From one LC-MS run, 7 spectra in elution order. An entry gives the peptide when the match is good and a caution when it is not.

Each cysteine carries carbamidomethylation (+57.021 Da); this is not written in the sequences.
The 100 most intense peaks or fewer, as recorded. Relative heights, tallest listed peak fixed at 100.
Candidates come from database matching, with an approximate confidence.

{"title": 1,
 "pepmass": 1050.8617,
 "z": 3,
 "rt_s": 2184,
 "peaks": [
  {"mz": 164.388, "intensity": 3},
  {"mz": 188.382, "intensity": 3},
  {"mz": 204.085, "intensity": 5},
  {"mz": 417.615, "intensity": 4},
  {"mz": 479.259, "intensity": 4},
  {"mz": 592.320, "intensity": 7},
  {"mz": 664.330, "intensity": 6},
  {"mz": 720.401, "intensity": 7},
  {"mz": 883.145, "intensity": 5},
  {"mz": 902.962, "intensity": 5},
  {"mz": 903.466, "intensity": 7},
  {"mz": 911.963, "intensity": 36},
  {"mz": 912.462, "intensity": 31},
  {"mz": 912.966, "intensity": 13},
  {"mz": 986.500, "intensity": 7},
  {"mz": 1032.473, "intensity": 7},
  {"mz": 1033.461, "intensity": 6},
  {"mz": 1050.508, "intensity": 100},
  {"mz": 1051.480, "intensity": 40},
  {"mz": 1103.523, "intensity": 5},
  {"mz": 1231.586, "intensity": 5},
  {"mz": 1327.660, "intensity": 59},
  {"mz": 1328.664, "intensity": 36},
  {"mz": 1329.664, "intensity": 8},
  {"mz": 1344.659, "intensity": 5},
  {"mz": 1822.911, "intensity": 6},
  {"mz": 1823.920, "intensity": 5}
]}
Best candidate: unknown

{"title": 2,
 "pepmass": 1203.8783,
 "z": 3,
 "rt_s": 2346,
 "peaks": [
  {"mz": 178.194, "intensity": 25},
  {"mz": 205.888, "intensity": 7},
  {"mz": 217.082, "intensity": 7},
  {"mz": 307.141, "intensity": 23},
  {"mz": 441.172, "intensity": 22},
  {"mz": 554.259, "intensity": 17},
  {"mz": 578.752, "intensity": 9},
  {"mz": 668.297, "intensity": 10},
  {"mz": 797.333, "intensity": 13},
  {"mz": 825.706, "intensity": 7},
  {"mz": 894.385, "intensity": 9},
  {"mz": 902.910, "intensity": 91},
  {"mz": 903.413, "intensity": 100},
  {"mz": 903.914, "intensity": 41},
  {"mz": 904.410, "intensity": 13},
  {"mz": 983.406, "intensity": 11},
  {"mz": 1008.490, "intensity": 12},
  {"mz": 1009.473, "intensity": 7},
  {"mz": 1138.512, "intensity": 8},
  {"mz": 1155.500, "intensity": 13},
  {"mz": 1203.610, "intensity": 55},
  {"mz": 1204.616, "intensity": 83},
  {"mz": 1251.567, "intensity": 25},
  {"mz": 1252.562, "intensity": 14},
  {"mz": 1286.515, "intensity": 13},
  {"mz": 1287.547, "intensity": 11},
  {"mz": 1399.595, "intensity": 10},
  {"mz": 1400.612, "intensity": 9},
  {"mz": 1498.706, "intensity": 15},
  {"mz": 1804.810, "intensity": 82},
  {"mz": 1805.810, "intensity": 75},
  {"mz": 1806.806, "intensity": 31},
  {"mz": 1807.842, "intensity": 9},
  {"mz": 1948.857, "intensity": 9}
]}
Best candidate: unknown

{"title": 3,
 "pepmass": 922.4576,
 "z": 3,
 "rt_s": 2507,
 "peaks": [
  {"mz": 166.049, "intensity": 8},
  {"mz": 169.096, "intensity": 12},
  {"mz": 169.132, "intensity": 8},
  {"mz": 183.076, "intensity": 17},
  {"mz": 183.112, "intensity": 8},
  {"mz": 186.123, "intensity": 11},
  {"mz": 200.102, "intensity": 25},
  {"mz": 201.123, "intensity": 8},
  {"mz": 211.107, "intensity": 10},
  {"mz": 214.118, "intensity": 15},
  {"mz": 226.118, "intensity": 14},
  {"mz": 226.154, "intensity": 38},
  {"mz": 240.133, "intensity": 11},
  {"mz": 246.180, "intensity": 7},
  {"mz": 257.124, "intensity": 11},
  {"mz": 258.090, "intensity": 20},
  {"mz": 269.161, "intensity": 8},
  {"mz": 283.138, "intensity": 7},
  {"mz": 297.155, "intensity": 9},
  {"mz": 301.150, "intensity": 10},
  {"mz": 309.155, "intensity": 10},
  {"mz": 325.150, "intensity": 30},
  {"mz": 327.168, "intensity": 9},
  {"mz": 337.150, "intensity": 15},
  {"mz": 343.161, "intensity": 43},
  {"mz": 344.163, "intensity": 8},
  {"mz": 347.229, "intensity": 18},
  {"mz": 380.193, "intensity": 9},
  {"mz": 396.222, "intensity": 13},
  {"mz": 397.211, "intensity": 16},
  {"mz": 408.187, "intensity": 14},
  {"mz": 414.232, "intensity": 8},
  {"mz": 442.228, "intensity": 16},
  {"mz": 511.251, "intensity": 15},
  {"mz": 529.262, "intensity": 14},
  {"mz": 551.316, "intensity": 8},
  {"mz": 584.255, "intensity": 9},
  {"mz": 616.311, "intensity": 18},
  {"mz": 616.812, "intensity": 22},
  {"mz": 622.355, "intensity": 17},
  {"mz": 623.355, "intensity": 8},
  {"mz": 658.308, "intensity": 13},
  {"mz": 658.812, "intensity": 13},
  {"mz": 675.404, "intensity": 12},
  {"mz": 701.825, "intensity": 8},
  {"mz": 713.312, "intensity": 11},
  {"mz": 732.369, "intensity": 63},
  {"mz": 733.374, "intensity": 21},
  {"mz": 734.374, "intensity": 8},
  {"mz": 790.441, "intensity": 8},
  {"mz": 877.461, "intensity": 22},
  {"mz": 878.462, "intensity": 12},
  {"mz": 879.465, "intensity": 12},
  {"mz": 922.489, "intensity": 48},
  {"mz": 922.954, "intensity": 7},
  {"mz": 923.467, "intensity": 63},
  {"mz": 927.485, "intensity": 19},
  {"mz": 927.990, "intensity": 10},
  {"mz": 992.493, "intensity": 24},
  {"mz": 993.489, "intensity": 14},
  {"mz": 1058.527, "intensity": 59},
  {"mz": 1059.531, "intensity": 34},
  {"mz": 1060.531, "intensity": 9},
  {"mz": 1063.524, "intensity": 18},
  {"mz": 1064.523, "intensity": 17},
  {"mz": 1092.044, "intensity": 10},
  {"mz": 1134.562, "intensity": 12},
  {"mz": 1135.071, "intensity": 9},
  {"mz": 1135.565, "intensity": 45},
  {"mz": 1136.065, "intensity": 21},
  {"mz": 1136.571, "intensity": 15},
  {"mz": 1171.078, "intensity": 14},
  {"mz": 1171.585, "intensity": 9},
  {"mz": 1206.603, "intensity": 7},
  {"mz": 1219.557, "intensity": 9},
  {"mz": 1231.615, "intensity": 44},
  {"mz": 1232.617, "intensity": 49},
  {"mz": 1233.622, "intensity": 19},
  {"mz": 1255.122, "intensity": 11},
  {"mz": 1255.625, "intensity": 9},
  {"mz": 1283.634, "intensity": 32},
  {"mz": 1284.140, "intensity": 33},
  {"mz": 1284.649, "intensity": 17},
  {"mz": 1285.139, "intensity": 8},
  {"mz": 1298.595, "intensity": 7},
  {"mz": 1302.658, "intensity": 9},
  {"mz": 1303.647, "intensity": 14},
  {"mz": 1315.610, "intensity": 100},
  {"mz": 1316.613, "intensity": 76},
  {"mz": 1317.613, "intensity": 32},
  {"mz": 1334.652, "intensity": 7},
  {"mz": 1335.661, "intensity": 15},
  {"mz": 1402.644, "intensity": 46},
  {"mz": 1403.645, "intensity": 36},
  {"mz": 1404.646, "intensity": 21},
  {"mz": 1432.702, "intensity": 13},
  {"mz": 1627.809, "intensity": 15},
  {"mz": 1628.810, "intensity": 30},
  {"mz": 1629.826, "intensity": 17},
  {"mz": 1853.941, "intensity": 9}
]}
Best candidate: not identified

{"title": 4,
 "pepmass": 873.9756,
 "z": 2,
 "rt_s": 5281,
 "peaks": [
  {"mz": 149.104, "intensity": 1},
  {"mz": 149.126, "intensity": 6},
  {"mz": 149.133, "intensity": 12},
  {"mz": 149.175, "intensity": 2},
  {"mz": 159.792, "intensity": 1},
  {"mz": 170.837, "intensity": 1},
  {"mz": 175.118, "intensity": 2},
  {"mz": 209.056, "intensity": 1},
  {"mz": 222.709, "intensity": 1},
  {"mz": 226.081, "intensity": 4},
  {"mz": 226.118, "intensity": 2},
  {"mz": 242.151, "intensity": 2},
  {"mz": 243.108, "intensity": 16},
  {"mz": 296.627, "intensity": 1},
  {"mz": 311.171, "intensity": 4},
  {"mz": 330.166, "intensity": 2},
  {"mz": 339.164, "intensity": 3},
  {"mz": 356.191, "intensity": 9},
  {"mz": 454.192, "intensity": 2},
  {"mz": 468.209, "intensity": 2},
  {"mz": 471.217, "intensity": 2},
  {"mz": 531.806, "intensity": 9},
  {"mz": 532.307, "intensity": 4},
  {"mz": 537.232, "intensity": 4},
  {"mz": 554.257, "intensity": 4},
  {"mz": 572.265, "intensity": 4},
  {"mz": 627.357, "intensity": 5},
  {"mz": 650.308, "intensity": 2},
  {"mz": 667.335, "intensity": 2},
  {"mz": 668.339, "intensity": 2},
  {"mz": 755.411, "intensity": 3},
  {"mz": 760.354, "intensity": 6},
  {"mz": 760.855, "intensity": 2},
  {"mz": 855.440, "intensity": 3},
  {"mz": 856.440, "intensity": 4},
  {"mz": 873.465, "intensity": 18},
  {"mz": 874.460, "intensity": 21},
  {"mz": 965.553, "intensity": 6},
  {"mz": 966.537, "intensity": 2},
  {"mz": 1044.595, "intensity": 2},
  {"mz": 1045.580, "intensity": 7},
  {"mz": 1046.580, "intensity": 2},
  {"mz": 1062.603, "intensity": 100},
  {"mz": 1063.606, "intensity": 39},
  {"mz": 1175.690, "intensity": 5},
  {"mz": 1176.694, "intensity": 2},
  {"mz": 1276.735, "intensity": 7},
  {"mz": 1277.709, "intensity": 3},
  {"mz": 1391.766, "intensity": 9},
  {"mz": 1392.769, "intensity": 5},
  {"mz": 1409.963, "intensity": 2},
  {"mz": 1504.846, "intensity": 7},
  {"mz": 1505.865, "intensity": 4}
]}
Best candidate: NQLDTLPPLQGPGQLR
Confidence: high
Termini: one end was not made by the enzyme
Annotation: 175.118 y1, 226.081 b2-NH3, 242.151 internal QL, 243.108 b2, 330.166 internal LDT, 339.164 b3-NH3, 356.191 b3, 454.192 b4-NH3, 471.217 b4, 531.806 y10²⁺, 532.307 y10²⁺ 13C, 554.257 b5-H2O, 572.265 b5, 627.357 y6, 667.335 b6-H2O, 755.411 y7, 965.553 y9, 1045.580 y10-NH3, 1046.580 y10-NH3 13C, 1062.603 y10, 1063.606 y10 13C, 1175.690 y11, 1176.694 y11 13C, 1276.735 y12, 1391.766 y13, 1392.769 y13 13C, 1504.846 y14

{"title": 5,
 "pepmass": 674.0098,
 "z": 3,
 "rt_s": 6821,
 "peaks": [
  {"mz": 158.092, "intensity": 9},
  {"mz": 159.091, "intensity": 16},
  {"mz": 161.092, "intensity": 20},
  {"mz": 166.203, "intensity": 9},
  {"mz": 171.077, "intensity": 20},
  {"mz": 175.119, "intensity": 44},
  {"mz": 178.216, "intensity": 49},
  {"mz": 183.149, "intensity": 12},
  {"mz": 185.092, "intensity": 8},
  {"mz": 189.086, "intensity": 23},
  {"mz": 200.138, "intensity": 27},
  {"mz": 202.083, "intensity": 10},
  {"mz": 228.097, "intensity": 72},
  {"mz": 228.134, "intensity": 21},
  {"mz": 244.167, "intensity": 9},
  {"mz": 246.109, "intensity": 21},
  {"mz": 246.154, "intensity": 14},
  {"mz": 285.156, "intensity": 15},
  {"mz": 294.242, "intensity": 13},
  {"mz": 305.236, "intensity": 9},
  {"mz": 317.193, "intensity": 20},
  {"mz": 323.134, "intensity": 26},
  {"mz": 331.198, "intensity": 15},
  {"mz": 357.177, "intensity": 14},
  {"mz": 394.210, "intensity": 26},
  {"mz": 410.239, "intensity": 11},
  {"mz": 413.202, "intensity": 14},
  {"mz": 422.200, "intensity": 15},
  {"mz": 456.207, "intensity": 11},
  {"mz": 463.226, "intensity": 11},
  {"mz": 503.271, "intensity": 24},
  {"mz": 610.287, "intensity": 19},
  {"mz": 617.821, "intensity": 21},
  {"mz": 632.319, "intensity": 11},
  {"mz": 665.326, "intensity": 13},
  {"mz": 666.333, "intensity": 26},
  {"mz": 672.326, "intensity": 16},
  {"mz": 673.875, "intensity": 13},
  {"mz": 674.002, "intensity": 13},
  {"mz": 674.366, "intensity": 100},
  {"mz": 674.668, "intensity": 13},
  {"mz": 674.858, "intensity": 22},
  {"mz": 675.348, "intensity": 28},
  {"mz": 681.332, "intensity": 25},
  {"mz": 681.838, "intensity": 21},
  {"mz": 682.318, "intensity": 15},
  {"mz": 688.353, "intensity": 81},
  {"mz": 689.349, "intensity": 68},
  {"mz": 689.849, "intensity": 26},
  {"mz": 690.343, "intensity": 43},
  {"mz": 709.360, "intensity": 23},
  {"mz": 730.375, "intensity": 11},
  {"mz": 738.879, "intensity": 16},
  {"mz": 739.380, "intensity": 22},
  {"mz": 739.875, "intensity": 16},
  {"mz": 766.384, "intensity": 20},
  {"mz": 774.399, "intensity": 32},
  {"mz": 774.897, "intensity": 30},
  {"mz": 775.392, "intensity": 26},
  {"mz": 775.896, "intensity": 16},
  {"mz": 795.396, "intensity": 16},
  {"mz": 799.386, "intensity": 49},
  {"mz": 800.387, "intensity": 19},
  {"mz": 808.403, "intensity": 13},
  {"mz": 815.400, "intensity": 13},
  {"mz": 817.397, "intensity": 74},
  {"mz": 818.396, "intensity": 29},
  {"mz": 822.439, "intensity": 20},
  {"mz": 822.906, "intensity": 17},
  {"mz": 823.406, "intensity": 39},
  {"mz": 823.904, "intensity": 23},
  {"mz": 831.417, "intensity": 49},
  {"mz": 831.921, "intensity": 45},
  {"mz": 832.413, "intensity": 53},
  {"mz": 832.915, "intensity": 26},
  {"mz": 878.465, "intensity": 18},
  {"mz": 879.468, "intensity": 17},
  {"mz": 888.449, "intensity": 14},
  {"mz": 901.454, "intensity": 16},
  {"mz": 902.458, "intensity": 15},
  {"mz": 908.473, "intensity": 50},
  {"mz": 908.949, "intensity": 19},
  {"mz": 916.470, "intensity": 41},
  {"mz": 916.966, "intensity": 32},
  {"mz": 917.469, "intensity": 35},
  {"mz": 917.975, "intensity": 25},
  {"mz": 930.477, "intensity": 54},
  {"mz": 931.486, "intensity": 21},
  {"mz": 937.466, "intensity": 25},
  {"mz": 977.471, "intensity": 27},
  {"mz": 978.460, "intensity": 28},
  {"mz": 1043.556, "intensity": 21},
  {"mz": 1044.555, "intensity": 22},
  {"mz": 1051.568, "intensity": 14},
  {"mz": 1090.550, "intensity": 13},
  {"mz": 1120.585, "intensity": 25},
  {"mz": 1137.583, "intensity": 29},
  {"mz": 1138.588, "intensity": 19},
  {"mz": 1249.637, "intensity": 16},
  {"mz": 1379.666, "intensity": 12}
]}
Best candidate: no reliable match

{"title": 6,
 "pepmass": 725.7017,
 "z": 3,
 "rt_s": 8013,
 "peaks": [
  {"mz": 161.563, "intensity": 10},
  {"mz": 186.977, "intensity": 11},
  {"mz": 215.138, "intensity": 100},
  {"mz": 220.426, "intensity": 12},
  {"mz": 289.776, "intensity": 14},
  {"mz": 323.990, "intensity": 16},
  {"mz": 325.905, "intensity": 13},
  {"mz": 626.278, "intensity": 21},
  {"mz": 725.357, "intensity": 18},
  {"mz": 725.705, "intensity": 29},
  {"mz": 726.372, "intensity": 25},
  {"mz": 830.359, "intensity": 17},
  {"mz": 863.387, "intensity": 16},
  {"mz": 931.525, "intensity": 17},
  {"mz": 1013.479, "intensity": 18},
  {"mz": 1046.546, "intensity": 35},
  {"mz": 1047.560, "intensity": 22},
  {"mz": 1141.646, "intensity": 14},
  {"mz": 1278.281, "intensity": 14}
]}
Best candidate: TLTIFMEYM(ox)PGGSVKDQLK as its M+1 isotope
Confidence: very low
Other candidates: TLTIFM(ox)EYMPGGSVKDQLK as its M+1 isotope (very low); TLTIFMEYMP(ox)GGSVKDQLK as its M+1 isotope (very low)
The site of the modification is ambiguous.
Annotation under the best match: 215.138 b2, 931.525 y9

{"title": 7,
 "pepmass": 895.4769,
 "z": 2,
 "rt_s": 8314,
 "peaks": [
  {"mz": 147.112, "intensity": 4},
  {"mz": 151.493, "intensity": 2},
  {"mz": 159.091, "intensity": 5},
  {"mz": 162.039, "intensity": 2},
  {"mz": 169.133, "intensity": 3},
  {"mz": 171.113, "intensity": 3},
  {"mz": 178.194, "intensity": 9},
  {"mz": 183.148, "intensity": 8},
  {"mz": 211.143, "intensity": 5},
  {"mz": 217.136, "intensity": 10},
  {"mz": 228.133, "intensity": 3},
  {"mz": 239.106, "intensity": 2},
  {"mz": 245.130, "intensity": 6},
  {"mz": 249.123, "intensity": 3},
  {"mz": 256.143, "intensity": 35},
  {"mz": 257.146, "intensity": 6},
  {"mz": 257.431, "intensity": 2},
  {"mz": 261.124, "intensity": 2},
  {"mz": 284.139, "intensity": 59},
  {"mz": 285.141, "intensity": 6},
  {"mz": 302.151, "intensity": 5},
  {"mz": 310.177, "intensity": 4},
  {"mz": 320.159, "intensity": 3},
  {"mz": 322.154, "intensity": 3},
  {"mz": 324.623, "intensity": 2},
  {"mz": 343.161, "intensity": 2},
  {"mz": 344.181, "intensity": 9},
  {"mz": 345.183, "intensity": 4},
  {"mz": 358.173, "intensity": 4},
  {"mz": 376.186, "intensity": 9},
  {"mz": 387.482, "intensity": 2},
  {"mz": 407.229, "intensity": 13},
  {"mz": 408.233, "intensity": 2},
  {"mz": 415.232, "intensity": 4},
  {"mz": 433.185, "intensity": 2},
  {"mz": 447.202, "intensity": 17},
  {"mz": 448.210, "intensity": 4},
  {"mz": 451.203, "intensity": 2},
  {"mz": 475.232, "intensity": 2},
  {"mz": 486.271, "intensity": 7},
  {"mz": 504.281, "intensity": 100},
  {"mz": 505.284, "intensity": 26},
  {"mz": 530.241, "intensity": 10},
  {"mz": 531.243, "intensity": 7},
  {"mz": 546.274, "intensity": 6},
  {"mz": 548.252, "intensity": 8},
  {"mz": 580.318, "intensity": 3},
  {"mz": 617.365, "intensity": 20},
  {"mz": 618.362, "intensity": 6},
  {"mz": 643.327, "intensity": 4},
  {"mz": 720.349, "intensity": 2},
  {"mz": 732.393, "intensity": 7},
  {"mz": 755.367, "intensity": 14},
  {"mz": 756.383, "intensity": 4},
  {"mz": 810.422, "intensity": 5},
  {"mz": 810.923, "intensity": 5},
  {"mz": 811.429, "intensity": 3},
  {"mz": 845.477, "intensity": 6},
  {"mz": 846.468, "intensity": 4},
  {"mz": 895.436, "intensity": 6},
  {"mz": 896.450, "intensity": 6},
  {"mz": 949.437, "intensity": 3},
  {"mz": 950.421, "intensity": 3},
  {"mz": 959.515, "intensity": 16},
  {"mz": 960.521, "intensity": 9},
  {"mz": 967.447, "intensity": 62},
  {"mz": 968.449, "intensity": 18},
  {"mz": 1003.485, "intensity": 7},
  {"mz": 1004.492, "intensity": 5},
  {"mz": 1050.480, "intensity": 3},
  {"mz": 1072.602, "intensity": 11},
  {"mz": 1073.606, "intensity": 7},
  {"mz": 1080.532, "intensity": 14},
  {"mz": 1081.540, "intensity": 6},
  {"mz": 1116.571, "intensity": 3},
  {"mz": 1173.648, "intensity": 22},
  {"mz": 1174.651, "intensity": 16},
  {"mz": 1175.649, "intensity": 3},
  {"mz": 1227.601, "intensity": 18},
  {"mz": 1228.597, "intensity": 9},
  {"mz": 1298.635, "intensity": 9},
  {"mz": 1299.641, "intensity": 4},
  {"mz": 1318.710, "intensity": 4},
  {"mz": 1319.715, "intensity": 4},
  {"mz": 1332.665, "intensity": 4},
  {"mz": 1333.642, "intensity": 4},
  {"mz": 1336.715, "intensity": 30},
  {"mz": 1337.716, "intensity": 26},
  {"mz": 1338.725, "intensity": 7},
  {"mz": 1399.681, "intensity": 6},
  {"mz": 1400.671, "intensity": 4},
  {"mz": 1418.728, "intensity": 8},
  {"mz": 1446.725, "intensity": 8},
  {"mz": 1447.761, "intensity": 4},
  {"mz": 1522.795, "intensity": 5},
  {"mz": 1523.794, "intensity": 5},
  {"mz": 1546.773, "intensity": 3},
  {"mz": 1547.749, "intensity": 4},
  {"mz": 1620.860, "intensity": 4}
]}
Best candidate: AVPWYTINLDLPPYK
Confidence: high
Termini: one end was not made by the enzyme
Annotation: 147.112 y1, 159.091 imm. W, 171.113 b2, 310.177 y2, 343.161 internal NLD, 358.173 internal PPY, 407.229 y3, 408.233 y3 13C, 447.202 internal PWY, 448.210 internal PWY 13C, 486.271 y4-H2O, 504.281 y4, 505.284 y4 13C, 546.274 internal VPWY, 548.252 internal PWYT, 617.365 y5, 732.393 y6, 810.422 y13²⁺, 810.923 y13²⁺ 13C, 811.429 y13²⁺ 13C2, 845.477 y7, 959.515 y8, 960.521 y8 13C, 1072.602 y9, 1073.606 y9 13C, 1173.648 y10, 1174.651 y10 13C, 1175.649 y10 13C2, 1318.710 y11-H2O, 1319.715 y11-H2O 13C, 1336.715 y11, 1337.716 y11 13C, 1338.725 y11 13C2, 1522.795 y12, 1523.794 y12 13C

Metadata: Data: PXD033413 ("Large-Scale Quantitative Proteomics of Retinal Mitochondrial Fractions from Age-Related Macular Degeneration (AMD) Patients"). The sample was taken from Homo sapiens. Label-free quantitative proteomics of organelle (mitochondria)-enriched fractions of retinal pigment epithelium from human donor eyes, comparing donors without AMD (Minnesota Grading System stage 1) with donors with early AMD (stage 2). The aim is to find dysregulation of the RPE mitochondrial proteome during the transition from healthy aging to early AMD. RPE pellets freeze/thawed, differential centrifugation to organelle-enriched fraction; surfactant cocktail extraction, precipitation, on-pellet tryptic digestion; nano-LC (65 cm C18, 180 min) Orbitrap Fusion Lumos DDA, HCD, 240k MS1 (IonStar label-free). Conditions of this sample: material: retinal pigment epithelium, organelle-enriched fraction; clinical group: no AMD (Minnesota Grading System stage 1). The digesting enzyme was trypsin. The instrument used was Orbitrap Fusion Lumos.